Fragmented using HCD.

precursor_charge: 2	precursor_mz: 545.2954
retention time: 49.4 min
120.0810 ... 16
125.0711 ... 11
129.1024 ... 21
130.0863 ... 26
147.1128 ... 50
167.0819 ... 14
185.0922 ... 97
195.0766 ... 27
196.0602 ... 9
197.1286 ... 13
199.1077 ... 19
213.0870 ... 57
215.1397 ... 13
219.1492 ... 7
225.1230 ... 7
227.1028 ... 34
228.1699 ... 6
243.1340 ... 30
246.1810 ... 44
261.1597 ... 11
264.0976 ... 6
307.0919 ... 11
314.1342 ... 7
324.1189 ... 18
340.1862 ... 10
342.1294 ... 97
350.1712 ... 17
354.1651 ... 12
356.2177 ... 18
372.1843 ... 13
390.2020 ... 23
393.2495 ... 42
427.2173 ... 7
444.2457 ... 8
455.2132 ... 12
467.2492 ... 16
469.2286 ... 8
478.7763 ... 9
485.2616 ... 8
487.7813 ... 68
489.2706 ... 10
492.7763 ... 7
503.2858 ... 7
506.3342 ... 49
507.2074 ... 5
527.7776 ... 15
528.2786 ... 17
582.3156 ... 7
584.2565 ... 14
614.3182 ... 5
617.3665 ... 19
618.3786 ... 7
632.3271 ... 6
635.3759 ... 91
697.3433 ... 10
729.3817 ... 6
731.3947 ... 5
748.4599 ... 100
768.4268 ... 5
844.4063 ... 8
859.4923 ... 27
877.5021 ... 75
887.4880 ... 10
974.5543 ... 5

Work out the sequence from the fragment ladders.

The precursor at m/z 545.2954 with charge 2+ has a neutral mass of 1088.576 Da.

y series, read from the C-terminus, starting from water plus a proton (19.018):
y1 147.1128: +128.0950 = K
y2 246.1810: +99.0682 = V
y3 393.2495: +147.0685 = F
y4 506.3342: +113.0847 = L/I
y5 635.3759: +129.0417 = E
y6 748.4599: +113.0840 = L/I
y7 877.5021: +129.0422 = E
y8 974.5543: +97.0522 = P
From the final y ion to the full peptide (MH+): 115.03 = D

Beginning at a proton (1.007), read the b ions from the N-terminus:
b2 213.0870: +212.0797 = perhaps D + P (order unknown)
b3 342.1294: +129.0424 = E
b4 455.2132: +113.0838 = L/I
b5 584.2565: +129.0433 = E
b6 697.3433: +113.0868 = L/I
b7 844.4063: +147.0630 = F
From the final b ion to the whole peptide (MH+ minus water): 227.17 = perhaps K + V (order unknown)

Answer: the peptide is DPEIELFVK, with calculated mass 1088.575 Da. The steps do not tell L from I, so the letters chosen there are not shown by the ladders.

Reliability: very high
Ions assigned: 748.4599 y6; 185.0922 a2; 342.1294 b3; 635.3759 y5; 877.5021 y7; 487.7813 y8++; 213.0870 b2; 147.1128 y1; 506.3342 y4; 246.1810 y2; 393.2495 y3; 227.1028 int. PE; 243.1340 int. EI; 859.4923 y7-H2O; 195.0766 b2-H2O; 130.0863 y1-NH3; 390.2020 int. ELF; 129.1024 y1-H2O; 199.1077 int. PE-CO; 617.3665 y5-H2O; 356.2177 int. IEL; 324.1189 b3-H2O; 120.0810 Imm-F; 584.2565 b5; 215.1397 int. EI-CO; 455.2132 b4; 261.1597 int. LF; 697.3433 b6; 489.2706 int. ELFV; 340.1862 int. PEI; 478.7763 y8-H2O++; 469.2286 int. PEIE; 844.4063 b7; 485.2616 int. EIEL; 582.3156 int. PEIEL; 427.2173 a4; 225.1230 int. EI-H2O; 314.1342 a3; 503.2858 int. IELF; 729.3817 int. PEIELF; 228.1699 y2-H2O; 974.5543 y8